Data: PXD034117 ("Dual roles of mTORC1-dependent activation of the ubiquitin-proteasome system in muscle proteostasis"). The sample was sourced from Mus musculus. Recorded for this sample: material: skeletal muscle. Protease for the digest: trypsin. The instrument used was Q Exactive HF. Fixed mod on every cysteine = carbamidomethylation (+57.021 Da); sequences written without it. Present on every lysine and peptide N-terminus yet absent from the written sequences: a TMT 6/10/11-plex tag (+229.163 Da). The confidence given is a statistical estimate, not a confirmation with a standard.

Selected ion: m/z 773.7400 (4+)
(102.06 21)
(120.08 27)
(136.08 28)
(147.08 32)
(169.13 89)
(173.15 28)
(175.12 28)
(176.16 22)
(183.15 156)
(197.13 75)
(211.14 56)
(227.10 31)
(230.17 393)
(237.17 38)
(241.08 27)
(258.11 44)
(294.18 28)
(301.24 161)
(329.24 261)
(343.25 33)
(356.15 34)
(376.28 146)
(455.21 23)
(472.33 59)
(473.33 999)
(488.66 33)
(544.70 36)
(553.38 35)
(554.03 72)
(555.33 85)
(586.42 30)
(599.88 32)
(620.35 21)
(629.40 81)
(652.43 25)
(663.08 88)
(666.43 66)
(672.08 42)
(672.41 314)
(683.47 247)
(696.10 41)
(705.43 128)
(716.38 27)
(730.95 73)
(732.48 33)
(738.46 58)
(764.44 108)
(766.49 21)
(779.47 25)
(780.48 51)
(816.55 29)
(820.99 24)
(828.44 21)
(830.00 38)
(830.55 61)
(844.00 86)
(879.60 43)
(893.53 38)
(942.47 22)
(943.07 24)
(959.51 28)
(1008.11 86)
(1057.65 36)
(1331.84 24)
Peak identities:
  376.28 y1
  473.33 y2
  237.17 y2^2
  586.42 y3
  683.47 y4
  329.24 b1
  555.33 b3
  732.48 b7^2
  488.66 b7^3
  830.55 b9^2
  554.03 b9^3
  629.40 b11^3
  1008.11 b12^2
  672.41 b12^3
  1057.65 b13^2
  705.43 b13^3
  738.46 b14^3
  301.24 a1
  169.13 int(PV-CO)
  183.15 int(PI-CO)
  197.13 int(PV)
  211.14 int(PI)
  227.10 int(PE)
  294.18 int(PVP)
  356.15 int(PEE)
  455.21 int(VPEE)
  102.06 E immonium
  230.17 whole tag
First choice: VPEPPKKPVPEEVVPVPIPK
P(correct): 0.99
Modified residues: only the fixed ones
Molecular formula: C136[13C]16H251N27[15N]4O35
Intensity explained: 73%
Bond coverage: 12 of 19
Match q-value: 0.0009
Organism: Mus musculus
Measured neutral mass: 3090.931 Da